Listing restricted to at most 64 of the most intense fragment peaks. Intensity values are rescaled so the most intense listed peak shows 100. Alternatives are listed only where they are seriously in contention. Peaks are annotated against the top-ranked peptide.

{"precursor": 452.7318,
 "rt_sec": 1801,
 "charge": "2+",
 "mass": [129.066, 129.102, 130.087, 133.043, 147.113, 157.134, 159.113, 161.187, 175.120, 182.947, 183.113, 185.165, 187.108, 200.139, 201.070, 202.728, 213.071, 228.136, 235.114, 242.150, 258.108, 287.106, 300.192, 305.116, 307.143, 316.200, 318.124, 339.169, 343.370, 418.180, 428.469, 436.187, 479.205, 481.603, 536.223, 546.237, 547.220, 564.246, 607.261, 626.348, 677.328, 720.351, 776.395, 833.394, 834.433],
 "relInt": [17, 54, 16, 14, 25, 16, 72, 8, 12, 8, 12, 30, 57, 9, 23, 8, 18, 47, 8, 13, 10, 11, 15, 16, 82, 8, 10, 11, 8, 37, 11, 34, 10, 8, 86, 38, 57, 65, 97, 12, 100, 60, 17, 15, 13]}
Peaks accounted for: y1 +K 147.113; y2 +C[Carbamidomethyl] 307.143; y3 +E 436.187; y4 +Q 564.246; y5 +I 677.328; y5^2+ 339.169; y6 +V 776.395; b2 +AG 129.066; b3 +V 228.136; y1-H2O 129.102; y1-NH3 130.087; y3-H2O 418.180; y4-H2O 546.237; y4-NH3 547.220; a3 200.139; int. IQ 242.150; int. QE 258.108; immonium C(cam) 133.043
Best match: AGVIQEC[Carbamidomethyl]K
Assignment confidence: near certain
Other contenders: none
PTMs: carbamidomethylation on C7; Formula: C37H65N11O13S; Calculated mass: 903.4484 Da; Intensity explained: 50%; Bonds covered: 6 of 7; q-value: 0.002; Neutral mass: 903.449 Da

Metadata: RNA-centric pull-down of plant proteins with RNA fragment baits; proteomic LC-MS/MS on an Orbitrap Exploris 480. Sample conditions: organism: Nicotiana benthamiana. Digestion enzyme: trypsin. Fragment spectra were generated by HCD and measured on Orbitrap Exploris 480.